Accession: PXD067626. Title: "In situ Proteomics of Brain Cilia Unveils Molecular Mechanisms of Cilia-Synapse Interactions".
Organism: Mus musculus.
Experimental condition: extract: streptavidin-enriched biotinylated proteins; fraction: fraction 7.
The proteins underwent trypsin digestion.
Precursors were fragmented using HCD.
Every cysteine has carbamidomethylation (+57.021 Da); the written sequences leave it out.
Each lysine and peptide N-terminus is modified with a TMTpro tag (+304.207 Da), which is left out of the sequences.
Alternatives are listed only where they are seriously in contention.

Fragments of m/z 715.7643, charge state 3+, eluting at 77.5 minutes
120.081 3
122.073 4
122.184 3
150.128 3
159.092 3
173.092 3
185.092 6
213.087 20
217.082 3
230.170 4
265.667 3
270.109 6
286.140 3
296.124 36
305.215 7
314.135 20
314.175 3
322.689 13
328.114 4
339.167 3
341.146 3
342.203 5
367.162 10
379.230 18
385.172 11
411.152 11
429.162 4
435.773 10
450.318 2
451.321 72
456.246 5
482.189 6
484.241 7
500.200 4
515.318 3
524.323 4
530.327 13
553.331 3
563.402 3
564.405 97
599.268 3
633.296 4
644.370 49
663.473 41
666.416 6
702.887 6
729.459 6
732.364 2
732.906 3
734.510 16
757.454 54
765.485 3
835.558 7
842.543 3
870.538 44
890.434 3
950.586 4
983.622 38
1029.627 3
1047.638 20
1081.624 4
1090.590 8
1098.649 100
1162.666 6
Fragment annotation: [(173.092, "int TA"), (185.092, "int DP-CO"), (213.087, "int DP"), (217.082, "int DT"), (296.124, "int PDT-H2O"), (305.215, "intact tag"), (314.135, "int PDT"), (328.114, "int DPD"), (342.203, "int LLD"), (385.172, "int PDTA"), (429.162, "int DPDT"), (451.321, "y1"), (484.241, "int PDTAV"), (515.318, "y7-H2O^2"), (524.323, "y7^2"), (530.327, "b2"), (564.405, "y2"), (644.370, "b3"), (663.473, "y3"), (729.459, "a4"), (734.510, "y4"), (757.454, "b4"), (835.558, "y5"), (842.543, "a5"), (870.538, "b5"), (950.586, "y6"), (983.622, "b6"), (1029.627, "y7-H2O"), (1047.638, "y7"), (1081.624, "b7-NH3"), (1098.649, "b7"), (1162.666, "y8")]
First choice: PQNLLLDPDTAVLK, very strong
Modifications: only the fixed ones | Formula: C85[13C]14H167N19[15N]4O28 | Monoisotopic mass: 2144.2702 Da | Error: +0.4 ppm | Explained intensity: 82% | Cleavages seen: 12 of 13 | Protein match: Glycogen synthase kinase-3 beta (Gsk3b, Q9WV60) | Position in protein: 184-197 | Precursor neutral mass: 2144.271 Da